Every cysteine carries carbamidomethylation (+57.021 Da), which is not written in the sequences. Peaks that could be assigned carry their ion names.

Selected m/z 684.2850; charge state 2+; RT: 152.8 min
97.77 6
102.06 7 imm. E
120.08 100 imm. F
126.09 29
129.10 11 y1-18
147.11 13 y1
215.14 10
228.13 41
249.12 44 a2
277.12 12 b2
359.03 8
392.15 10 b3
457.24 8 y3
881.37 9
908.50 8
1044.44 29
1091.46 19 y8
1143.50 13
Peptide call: FEDLCMDYFK (confidence 90%)
PTMs: only the fixed ones | Theoretical neutral mass: 1366.5574 Da | Error: -1.4 ppm | Matched intensity: 59% | Observed mass: 1366.555 Da

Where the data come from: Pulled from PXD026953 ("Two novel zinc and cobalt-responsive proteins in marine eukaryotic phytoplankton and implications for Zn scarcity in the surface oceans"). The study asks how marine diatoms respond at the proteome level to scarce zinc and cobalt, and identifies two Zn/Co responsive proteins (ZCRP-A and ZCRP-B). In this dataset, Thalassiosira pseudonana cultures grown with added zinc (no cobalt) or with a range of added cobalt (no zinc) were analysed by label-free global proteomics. The sample: organism: Thalassiosira pseudonana; strain: CCMP1335; material: whole cells; treatment: zinc added (no cobalt); time: log phase; medium: EDTA-buffered trace metal seawater medium. enzyme=trypsin. Which instrument? Q Exactive.